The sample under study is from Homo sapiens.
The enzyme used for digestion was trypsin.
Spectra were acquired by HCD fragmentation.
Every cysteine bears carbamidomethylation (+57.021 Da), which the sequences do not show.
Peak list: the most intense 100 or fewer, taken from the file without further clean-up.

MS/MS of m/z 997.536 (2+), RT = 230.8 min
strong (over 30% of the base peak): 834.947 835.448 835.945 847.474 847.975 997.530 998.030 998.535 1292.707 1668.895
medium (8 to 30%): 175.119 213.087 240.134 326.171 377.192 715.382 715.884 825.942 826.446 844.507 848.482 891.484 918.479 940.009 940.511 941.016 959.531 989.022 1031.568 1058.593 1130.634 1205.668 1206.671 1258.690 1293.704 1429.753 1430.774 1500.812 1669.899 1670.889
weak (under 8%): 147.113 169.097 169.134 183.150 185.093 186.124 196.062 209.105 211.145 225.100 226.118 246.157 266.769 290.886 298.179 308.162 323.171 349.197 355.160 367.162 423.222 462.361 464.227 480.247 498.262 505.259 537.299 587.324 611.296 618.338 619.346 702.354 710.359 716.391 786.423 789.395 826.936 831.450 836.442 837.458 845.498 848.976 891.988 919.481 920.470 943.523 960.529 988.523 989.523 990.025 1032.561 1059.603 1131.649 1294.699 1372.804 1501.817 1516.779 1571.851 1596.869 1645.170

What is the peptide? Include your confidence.
DPIPAAHSFVDLLLCVAR [99%]

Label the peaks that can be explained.
834.95 -> y15 2+ | 835.45 -> y15 2+ M+1 | 997.53 -> parent 2+ | 998.03 -> parent 2+ M+1 | 1668.90 -> y15 | 835.95 -> y15 2+ M+2 | 1292.71 -> y11 | 998.54 -> parent 2+ M+2 | 1669.90 -> y15 M+1 | 940.01 -> y17 2+ | 1429.75 -> y12 | 1293.70 -> y11 M+1 | 1205.67 -> y10 | 940.51 -> y17 2+ M+1 | 825.94 -> y15-H2O 2+ | 844.51 -> y7 | 1670.89 -> y15 M+2 | 826.45 -> y15-H2O 2+ M+1 | 326.17 -> b3 | 213.09 -> b2 | 941.02 -> y17 2+ M+2 | 989.02 -> parent-NH3 2+ | 715.38 -> y12 2+ | 959.53 -> y8 | 240.13 -> int PAA | 1058.59 -> y9 | 1206.67 -> y10 M+1 | 715.88 -> y12 2+ M+1 | 175.12 -> y1 | 1500.81 -> y13 | 377.19 -> int PAAH | 891.48 -> y16 2+ | 1294.70 -> y11 M+2 | 891.99 -> y16 2+ M+1 | 169.10 -> int PA | 988.52 -> parent-H2O 2+ | 960.53 -> y8 M+1 | 308.16 -> b3-H2O | 1501.82 -> y13 M+1 | 702.35 -> b7 | 990.03 -> parent-NH3 2+ M+2 | 464.23 -> int PAAHS | 505.26 -> y4 | 1571.85 -> y14 | 789.40 -> b8 | 1059.60 -> y9 M+1 | 836.44 -> y15 2+ M+3 | 183.15 -> int PI-CO | 185.09 -> a2 | 989.52 -> parent-NH3 2+ M+1 | 786.42 -> y14 2+ | 618.34 -> y5 | 611.30 -> int PAAHSF | 716.39 -> y12 2+ M+2 | 211.15 -> int PI | 246.16 -> y2 | 423.22 -> b4 | 619.35 -> y5 M+1 | 298.18 -> a3 | 225.10 -> int HS | 209.11 -> int AH
Looks chimeric with: ALDPPQLQVISNAMNLLR/2 at m/z 997.05, with 831.45 -> y7 | 918.48 -> y8 | 1031.57 -> y9 | 1130.63 -> y10 | 1258.69 -> y11